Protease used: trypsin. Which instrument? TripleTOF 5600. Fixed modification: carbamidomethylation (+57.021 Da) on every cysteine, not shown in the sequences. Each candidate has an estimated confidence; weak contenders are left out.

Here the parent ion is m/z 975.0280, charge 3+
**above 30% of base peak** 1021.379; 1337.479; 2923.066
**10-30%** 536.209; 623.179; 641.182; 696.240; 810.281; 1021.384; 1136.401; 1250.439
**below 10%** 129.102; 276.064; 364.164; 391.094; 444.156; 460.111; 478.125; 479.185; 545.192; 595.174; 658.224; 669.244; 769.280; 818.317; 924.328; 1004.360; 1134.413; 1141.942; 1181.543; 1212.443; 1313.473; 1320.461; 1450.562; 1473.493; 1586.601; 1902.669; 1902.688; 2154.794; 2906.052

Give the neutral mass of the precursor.
2922.062 Da, where the mass equals 3 times (m/z − 1.00728).

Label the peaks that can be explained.
2923.066 -> parent, 1337.479 -> y12, 1136.401 -> y10, 1021.384 -> y9, 696.240 -> y6, 1250.439 -> y11, 641.182 -> b5, 536.209 -> y5, 623.179 -> b5-H2O, 810.281 -> y7, 2154.794 -> y19, 1902.688 -> b16, 1586.601 -> b13, 478.125 -> b4, 276.064 -> b2, 391.094 -> b3, 364.164 -> y3, 924.328 -> y8, 1004.360 -> y9-NH3, 1450.562 -> y13, 769.280 -> b6, 1320.461 -> y12-NH3, 669.244 -> y12 2+, 658.224 -> int PNNCGD, 460.111 -> b4-H2O, 1313.473 -> b11, 1212.443 -> b10, 129.102 -> y1-H2O, 1473.493 -> b12, 1141.942 -> y20 2+, 444.156 -> int PGCE, 479.185 -> y4

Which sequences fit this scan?
DCDSYKPGCETCISNDPNNCGDCGK
Probability: 0.99

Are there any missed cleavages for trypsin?
Missed sites: 0.